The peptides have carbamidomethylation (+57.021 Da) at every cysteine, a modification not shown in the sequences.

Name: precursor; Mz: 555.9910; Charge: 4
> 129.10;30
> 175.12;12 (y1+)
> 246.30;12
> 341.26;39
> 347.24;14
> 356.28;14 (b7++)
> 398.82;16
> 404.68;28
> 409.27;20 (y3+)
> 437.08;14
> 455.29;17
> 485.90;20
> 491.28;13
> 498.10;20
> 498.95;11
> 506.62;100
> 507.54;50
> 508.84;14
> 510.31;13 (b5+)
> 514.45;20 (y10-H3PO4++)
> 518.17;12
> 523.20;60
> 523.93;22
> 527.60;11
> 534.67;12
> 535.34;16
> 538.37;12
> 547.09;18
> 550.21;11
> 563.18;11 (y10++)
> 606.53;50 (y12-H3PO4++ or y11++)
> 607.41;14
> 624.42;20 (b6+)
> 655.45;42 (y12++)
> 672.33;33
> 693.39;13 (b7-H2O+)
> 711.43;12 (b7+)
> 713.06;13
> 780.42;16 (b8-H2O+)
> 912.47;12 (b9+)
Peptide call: HSTPSNSSNPSGPPSPNS[Phospho]PHR (prob. 55%); or HSTPSNSSNPSGPPS[Phospho]PNSPHR (prob. 45%)
Localization is not certain.
Protein: Serine/threonine-protein kinase MRCK beta (CDC42BPB, Q9Y5S2); Location: 1676-1696; Protein's organism: Homo sapiens; Observed mass: 2219.935 Da

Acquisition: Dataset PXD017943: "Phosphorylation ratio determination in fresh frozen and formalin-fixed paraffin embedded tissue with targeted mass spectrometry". The analysed material came from Homo sapiens. The sample: material: fresh frozen brain tissue; clinical group: normal brain. Acquisition was done on Orbitrap Fusion Lumos. Low-resolution MS/MS; allow 0.5 m/z on fragment masses.